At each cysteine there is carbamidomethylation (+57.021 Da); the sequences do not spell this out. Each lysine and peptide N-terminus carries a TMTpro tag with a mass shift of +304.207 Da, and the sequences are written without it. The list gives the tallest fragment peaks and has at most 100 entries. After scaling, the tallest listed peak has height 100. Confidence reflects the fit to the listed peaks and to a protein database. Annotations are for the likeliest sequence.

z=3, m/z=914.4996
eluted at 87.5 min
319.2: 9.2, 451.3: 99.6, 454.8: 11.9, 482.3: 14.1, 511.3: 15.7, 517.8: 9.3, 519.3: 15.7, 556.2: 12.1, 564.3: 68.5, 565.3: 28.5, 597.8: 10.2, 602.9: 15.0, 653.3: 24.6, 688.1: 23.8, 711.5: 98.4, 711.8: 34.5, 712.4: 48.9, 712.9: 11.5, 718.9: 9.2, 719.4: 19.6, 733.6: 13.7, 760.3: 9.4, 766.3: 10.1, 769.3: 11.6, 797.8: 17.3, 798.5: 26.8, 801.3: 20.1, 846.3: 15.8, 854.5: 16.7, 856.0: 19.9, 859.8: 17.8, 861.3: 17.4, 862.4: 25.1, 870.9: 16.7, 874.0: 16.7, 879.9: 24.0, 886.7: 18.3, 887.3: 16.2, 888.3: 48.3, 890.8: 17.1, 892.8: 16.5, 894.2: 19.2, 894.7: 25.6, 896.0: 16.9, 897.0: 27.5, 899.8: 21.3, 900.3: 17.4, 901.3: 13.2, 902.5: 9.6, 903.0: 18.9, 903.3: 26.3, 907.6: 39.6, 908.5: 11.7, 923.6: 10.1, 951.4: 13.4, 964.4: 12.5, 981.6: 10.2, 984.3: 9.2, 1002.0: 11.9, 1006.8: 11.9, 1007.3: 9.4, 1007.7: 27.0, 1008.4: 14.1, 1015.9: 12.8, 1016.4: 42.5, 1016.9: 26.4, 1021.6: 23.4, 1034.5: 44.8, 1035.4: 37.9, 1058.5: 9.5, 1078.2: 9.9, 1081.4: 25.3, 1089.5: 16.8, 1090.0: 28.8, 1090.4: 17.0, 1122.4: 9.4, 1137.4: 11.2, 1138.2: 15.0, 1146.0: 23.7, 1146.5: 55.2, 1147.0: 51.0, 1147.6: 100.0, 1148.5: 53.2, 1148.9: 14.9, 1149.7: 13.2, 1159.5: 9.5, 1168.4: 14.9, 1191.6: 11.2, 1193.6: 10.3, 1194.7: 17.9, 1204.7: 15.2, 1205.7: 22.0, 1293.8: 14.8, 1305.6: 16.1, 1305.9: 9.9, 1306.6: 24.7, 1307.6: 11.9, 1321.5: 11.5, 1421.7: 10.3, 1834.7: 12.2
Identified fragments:
* 451.3 = y1
* 564.3 = y2
* 711.5 = y3
* 907.6 = y5
* 1021.6 = y6
* 511.3 = y6^2
* 1193.6 = y8
* 719.4 = y10^2
* 769.3 = y11^2
* 797.8 = y12^2
* 854.5 = y13^2
* 519.3 = b2
* 733.6 = b4
* 1034.5 = b7
* 1147.6 = b8
* 1204.7 = b9
* 1305.6 = b10
* 653.3 = b10^2
* 861.3 = b14^2
* 1834.7 = b15
* 1016.4 = b17^2
* 1089.5 = b18^2
* 1146.5 = b19^2
* 565.3 = y2 M+1
* 908.5 = y5 M+1
* 1148.5 = b8 M+1
ID: VDITTEALGTDQDGNPVFLK
Estimated confidence: 99%
Modified residues: only the fixed ones | Calculated mass: 2740.4780 Da | Explained intensity: 40% | Bonds covered: 12 of 19 | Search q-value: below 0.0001 | Protein: Aconitate hydratase (KY5_6133, A0A291QHG3) | Protein positions: 576-595 | Neutral mass: 2740.477 Da | Residues the ladder does not order: V1-D2, I3-T4, T5-A7, D11-Q12, D13-G14, P16-V17

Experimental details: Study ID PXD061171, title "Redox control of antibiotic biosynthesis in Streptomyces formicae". Organism(s): Streptomyces formicae. Protein cleavage by trypsin. Peptides were fragmented with CID and the spectra were recorded on Orbitrap Eclipse. Fragment m/z values are accurate only to about 0.5.